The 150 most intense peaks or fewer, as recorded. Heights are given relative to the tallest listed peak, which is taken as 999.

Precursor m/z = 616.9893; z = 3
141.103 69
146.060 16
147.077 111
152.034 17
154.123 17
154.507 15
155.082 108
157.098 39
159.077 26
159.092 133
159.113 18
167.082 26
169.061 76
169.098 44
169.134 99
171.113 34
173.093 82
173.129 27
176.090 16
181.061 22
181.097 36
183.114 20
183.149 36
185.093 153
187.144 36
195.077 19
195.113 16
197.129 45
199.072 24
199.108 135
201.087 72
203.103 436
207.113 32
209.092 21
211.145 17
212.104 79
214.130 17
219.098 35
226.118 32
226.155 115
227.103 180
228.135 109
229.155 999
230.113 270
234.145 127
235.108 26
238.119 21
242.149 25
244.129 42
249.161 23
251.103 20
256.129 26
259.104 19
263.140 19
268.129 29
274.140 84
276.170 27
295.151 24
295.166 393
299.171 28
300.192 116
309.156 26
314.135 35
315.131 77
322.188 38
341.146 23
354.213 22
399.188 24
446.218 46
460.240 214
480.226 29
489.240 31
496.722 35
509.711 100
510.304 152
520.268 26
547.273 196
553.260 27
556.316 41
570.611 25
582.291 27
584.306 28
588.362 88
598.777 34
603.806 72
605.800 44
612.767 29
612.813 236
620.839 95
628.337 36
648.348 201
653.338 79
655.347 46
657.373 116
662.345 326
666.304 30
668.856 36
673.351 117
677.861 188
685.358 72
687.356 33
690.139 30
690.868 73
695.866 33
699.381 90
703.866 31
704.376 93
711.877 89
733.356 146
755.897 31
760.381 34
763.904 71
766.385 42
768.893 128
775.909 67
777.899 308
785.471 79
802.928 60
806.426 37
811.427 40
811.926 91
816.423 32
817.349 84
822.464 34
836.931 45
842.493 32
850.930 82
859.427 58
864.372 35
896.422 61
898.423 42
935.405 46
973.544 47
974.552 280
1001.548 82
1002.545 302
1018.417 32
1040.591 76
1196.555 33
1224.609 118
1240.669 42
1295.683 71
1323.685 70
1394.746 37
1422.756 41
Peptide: KPNGIFKGPTAENAEYL
Assignment confidence: 99%
Runners-up: none in contention
Mods: none
Chemical formula: C84H129N21O26
Bond coverage: 11 of 16
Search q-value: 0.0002
Protein's organism: Mus musculus
Precursor neutral mass: 1847.946 Da
Peak labels: 295.166 -> y2, 226.155 -> b2, 510.304 -> b5, 657.373 -> b6, 785.471 -> b7, 842.493 -> b8, 1040.591 -> b10, 556.316 -> b11++, 1240.669 -> b12, 620.839 -> b12++, 677.861 -> b13++, 777.899 -> b15++, 859.427 -> b16++, 322.188 -> b3-H2O, 668.856 -> b13-H2O++, 704.376 -> b14-H2O++, 768.893 -> b15-H2O++

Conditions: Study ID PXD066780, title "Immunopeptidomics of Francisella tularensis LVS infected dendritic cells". These peptides were analyzed without prior protease digestion. Spectrometer: Q Exactive.